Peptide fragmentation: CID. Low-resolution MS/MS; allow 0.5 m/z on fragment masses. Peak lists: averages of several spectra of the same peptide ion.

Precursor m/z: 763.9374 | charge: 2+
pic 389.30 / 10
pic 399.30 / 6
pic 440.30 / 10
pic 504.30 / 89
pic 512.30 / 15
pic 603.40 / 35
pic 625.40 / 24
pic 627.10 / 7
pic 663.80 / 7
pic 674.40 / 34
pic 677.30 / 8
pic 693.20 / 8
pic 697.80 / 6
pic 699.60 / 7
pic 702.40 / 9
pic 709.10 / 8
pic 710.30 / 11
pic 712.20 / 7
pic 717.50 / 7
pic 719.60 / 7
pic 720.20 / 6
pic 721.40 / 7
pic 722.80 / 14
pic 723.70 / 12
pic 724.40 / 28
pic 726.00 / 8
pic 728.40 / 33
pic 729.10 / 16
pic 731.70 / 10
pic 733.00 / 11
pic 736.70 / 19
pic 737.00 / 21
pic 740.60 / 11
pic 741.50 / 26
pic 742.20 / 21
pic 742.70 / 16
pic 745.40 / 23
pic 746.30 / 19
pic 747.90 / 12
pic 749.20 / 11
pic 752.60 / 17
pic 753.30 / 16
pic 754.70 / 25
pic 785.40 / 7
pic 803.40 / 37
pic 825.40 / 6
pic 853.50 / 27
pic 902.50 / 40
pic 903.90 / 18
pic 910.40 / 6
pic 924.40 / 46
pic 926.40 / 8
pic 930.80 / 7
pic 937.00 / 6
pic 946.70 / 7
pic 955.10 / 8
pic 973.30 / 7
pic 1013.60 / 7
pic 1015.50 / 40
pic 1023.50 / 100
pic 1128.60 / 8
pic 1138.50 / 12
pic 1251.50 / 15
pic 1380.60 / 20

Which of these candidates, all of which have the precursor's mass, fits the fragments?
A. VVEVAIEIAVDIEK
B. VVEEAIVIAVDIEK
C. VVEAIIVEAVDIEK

Answer: C

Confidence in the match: 99%
Annotated peaks: y3 (389.30) | b4 (399.30) | y4 (504.30) | b5 (512.30) | y5 (603.40) | b6 (625.40) | y6 (674.40) | b7 (724.40) | y7-H2O (785.40) | y7 (803.40) | a8 (825.40) | b8 (853.50) | y8 (902.50) | b9 (924.40) | y9 (1015.50) | b10 (1023.50) | y10 (1128.60) | b11 (1138.50)